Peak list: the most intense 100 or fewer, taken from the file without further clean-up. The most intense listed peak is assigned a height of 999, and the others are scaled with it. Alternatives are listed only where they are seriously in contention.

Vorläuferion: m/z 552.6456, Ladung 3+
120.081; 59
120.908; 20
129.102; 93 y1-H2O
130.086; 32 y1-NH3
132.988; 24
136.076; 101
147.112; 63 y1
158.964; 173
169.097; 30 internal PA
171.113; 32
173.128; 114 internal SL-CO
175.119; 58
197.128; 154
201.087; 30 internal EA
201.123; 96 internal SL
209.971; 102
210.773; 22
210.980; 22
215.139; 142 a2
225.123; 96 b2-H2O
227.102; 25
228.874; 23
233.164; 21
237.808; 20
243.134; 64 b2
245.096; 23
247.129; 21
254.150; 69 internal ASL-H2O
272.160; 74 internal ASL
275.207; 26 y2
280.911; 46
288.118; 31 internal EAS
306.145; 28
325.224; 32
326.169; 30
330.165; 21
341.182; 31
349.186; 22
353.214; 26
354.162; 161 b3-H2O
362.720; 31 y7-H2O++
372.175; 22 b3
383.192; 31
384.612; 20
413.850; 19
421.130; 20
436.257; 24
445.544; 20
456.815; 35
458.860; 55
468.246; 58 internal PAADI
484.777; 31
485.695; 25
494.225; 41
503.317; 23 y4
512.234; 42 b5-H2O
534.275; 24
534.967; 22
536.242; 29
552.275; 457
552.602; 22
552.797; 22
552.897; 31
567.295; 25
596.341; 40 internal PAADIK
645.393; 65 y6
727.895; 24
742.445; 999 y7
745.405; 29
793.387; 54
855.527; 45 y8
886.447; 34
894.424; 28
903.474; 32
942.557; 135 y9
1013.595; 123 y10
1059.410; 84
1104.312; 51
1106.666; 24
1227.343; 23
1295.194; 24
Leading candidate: ELEASLASLPAADIKK
Posterior probability: 99%
Share of listed intensity explained: 52% | Backbone bonds with an ion: 10 of 15 | Source protein: Uncharacterized protein (NVIE_004270, A0A060HN22) | Position in protein: 226-241 | Residues the ladder does not order: E1-L2, A4-L6, D13-I14

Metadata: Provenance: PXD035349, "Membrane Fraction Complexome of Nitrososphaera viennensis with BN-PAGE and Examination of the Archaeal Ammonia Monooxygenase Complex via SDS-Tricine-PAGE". organism=Nitrososphaera viennensis EN76. Conditions of this sample: strain: EN76; material: membrane fraction; medium: freshwater medium with ammonium chloride and pyruvate; setting: continuous bioreactor culture; extract: n-dodecyl-beta-D-maltoside solubilised membrane proteins, gel bands. enzyme=trypsin. The instrument in this experiment was Q Exactive HF. The software merged each recognised isotope cluster into one peak at charge 1.